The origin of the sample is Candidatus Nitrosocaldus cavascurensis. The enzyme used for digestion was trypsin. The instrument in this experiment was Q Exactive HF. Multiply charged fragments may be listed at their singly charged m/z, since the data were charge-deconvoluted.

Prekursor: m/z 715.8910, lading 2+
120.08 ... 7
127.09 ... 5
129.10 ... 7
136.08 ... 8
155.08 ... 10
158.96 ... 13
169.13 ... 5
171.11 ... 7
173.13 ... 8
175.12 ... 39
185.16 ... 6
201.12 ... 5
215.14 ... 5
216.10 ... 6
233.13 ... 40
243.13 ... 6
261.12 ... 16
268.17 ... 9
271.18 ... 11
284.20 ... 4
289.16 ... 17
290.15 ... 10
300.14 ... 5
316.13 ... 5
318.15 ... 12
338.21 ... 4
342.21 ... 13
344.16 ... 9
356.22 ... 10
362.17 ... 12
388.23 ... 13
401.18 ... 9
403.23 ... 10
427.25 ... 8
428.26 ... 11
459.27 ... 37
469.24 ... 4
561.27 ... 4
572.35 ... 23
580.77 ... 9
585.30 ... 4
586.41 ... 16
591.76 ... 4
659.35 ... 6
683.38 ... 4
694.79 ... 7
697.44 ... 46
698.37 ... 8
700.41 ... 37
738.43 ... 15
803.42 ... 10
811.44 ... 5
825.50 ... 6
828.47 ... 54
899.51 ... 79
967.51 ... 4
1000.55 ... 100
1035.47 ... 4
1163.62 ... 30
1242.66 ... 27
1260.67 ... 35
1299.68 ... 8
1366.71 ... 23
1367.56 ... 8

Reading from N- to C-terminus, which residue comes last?
Arginine (R)

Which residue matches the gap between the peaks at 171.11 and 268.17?
It works out to 97.06, which fits proline (P) (residue mass 97.05).

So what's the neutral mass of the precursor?
Taking the proton mass 1.00728 off the m/z and then multiplying by 2 gives 1429.767 Da.

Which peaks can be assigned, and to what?
127.09 [int(GP-28)] | 136.08 [imm(Y)] | 155.08 [int(GP)] | 171.11 [b2] | 175.12 [y1] | 233.13 [int(PY-28)] | 261.12 [int(PY)] | 268.17 [b3] | 284.20 [int(IAV)] | 289.16 [y2] | 318.15 [int(GPY)] | 344.16 [int(PYT-18)] | 362.17 [int(PYT)] | 388.23 [y3] | 459.27 [y4] | 561.27 [int(PYTAQ)] | 572.35 [y5] | 585.30 [b6-18] | 659.35 [y12(2+)] | 683.38 [y6-17] | 700.41 [y6] | 811.44 [y7-17] | 828.47 [y7] | 899.51 [y8] | 1000.55 [y9] | 1163.62 [y10] | 1242.66 [y11-18] | 1260.67 [y11] | 1299.68 [y12-18]

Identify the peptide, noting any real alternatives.
LGPYTAQQIAVNR
Confidence: almost certain, 99%

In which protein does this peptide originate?
Uncharacterized protein (NCAV_0122, A0A2K5ANV6), residues 322 to 334.

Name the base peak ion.
The peak at m/z 1000.55 comes from y9, that is, the last 9 residues (TAQQIAVNR), charge 1+.

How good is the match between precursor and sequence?
m/z (calc) = 715.8912; error = -0.2 ppm.

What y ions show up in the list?
y1, y2, y3, y4, y5, y6, y7, y8, y9, y10, y11 and y12.